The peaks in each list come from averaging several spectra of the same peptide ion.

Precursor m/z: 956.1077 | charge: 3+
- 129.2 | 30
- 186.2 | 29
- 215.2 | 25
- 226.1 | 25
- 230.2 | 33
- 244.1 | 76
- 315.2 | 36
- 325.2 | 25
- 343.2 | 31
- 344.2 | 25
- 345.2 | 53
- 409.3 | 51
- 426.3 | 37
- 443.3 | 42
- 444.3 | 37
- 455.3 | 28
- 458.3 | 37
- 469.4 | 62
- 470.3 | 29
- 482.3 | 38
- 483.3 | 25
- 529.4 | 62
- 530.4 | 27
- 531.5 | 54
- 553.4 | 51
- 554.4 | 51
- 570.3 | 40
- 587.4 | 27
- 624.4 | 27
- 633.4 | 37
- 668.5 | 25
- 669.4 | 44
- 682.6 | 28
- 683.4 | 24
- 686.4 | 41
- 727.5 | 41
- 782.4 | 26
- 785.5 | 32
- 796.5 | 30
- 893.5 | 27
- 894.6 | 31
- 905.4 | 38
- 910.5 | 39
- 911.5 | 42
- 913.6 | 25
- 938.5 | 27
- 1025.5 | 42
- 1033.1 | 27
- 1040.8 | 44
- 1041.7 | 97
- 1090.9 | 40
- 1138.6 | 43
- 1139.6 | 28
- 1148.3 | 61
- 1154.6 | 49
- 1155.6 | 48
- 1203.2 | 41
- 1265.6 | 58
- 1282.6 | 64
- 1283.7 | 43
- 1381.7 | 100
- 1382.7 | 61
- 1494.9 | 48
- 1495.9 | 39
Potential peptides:
1. VDQTQNVSGQN(+0.98)AEIVQEN(+0.98)NNEAHTPK	toss-up, 45%
2. VDQTQNVSGQN(+0.98)AEIVQENN(+0.98)NEAHTPK	long shot, 15%
3. VDQTQNVSGQNAEIVQ(+0.98)EN(+0.98)NNEAHTPK	long shot, 10%
4. VDQTQNVSGQ(+0.98)NAEIVQEN(+0.98)NNEAHTPK	long shot, 10%
Too few site-determining ions to place the modification firmly.
Identified fragments under the best match: 129.2 (y1-H2O), 215.2 (b2), 226.1 (y2-H2O), 244.1 (y2), 315.2 (a3), 325.2 (b3-H2O), 343.2 (b3), 345.2 (y3), 426.3 (b4-H2O), 482.3 (y4), 553.4 (y5), 669.4 (b6-NH3), 682.6 (y6 or y12-H2O^2), 686.4 (b6), 785.5 (b7), 796.5 (y7), 893.5 (y8-NH3), 905.4 (y16^2), 910.5 (y8), 911.5 (b9-H2O), 1025.5 (y9), 1041.7 (y19^2), 1090.9 (y20^2), 1148.3 (y21^2), 1154.6 (y10), 1282.6 (y11), 1283.7 (y11 13C), 1381.7 (y12), 1382.7 (y12 13C), 1494.9 (y13), 1495.9 (y13 13C)

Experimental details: This one is from Zea mays. Acquired with HCD fragmentation. Fragment tolerance: 0.5 m/z.